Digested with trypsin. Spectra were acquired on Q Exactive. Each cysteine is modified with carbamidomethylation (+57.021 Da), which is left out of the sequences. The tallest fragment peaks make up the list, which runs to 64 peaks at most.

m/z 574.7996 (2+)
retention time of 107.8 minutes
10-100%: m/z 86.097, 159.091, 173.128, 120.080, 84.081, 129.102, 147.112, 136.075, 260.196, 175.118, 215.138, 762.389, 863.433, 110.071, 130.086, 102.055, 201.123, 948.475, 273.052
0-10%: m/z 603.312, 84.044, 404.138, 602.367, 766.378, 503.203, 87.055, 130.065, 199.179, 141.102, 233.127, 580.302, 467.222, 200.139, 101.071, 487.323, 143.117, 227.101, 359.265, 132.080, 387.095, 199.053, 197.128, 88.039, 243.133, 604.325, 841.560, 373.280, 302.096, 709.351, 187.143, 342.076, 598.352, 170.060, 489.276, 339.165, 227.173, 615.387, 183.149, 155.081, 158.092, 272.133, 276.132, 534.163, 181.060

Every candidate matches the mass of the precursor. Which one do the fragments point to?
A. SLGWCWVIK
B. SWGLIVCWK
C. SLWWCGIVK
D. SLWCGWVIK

It's D: SLWCGWVIK. b and y ions with a match: 5 for A, 1 for B, 5 for C and 7 for D.

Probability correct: 99%
Fragment annotation: 86.097 is Imm-L/I, 159.091 is Imm-W, 173.128 is a2, 84.081 is Imm-K-17, 129.102 is y1-18, 147.112 is y1, 260.196 is y2, 762.389 is y6, 130.086 is y1-17, 201.123 is b2, 948.475 is y7, 404.138 is WCG internal, 602.367 is y5, 503.203 is CGWV internal, 359.265 is y3